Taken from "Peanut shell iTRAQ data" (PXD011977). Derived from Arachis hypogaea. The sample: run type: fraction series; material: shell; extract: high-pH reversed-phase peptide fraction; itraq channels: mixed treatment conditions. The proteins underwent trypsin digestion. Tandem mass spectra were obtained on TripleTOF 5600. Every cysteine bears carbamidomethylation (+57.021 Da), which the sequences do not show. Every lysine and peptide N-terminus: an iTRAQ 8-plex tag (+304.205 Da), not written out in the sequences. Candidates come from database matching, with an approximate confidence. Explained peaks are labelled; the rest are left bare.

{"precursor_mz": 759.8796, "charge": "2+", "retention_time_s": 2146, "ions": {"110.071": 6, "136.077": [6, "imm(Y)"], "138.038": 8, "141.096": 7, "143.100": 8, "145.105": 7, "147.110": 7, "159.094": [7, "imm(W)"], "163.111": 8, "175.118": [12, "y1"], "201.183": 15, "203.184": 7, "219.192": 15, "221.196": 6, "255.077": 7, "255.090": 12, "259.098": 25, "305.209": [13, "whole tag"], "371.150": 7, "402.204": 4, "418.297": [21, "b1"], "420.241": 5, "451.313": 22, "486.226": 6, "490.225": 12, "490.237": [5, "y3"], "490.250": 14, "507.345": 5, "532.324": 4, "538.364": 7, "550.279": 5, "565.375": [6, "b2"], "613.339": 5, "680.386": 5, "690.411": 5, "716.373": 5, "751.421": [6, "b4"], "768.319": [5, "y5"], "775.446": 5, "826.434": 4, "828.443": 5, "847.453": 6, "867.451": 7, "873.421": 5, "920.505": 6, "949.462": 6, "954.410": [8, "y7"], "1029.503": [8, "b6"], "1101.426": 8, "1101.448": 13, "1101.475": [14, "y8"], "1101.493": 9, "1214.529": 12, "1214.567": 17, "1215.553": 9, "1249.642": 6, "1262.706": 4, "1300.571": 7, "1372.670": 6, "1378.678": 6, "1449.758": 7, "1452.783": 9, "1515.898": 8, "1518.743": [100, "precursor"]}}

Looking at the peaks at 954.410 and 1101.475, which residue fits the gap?
The gap equals 147.065 and corresponds to phenylalanine (F), which has a residue mass of 147.068.

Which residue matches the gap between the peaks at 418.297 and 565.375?
The residue mass of phenylalanine (F) is 147.068, which matches the gap of 147.078.

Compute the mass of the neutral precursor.
A neutral mass of 1517.745 Da follows from (m/z − 1.00728) × 2.

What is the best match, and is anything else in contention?
LFGEYDWER, very high, 99%

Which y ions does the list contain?
y1, y3, y5, y7 and y8.